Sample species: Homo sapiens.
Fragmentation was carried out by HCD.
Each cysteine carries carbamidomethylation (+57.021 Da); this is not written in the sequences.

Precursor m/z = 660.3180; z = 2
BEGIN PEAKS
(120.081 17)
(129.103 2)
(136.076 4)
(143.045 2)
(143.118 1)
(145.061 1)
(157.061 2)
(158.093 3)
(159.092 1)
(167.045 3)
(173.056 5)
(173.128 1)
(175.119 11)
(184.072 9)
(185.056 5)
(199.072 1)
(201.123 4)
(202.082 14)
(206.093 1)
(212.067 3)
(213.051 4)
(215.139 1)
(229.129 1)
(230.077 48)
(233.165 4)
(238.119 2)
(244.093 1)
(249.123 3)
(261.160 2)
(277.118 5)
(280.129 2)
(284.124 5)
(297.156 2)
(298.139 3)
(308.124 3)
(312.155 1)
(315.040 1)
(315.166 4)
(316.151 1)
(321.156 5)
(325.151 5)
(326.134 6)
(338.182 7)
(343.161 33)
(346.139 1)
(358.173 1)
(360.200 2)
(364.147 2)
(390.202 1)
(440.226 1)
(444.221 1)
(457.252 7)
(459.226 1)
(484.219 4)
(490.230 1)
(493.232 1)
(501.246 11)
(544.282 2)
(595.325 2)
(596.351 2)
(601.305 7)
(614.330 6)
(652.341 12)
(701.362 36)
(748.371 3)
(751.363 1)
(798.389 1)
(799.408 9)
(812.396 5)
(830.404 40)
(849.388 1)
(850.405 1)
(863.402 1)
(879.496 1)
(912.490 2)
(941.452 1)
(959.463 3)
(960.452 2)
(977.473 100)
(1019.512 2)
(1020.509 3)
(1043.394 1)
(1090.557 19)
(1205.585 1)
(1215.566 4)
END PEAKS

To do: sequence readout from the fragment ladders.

Precursor record: m/z 660.3180 | charge 2+ | neutral mass 1318.621 Da.

y series (read from the C-terminus; start 19.018, water plus a proton):
y1 175.119: +156.101 = R
y2 338.182: +163.063 = Y
y3 501.246: +163.064 = Y
y4 614.330: +113.084 = L/I
y5 701.362: +87.032 = S
y6 830.404: +129.042 = E
y7 977.473: +147.069 = F
y8 1090.557: +113.084 = L/I
y9 1205.585: +115.028 = D
Last y ion to MH+: 114.04 = N

b series read N-terminus first; origin at a proton (1.007):
b2 230.077: +229.070 = maybe D + N; order not shown
b3 343.161: +113.084 = L/I
b4 490.230: +147.069 = F

The sequence assigned to this spectrum is NDIFESLYYR, and its computed mass is 1318.619 Da. The steps do not tell L from I, so the letters chosen there are not shown by the ladders.

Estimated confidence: 99%
Fragment ions: y7 = 977.473; b2 = 230.077; y6 = 830.404; y5 = 701.362; b3 = 343.161; y8 = 1090.557; immonium F = 120.081; a2 = 202.082; y3 = 501.246; y1 = 175.119; y2 = 338.182; y4 = 614.330; b3-NH3 = 326.134; int. FE = 277.118; y6-H2O = 812.396; b3-H2O = 325.151; y2-NH3 = 321.156; y3-NH3 = 484.219; int. SL = 201.123; int. IF-CO = 233.165; a3 = 315.166; immonium Y = 136.076; b2-NH3 = 213.051; b2-H2O = 212.067; y7-H2O = 959.463; int. FE-CO = 249.123; y1-NH3 = 158.093; y7-NH3 = 960.452; int. IF = 261.160; int. SL-CO = 173.128; y9 = 1205.585; int. IFE = 390.202; b4 = 490.230; int. ESLY = 493.232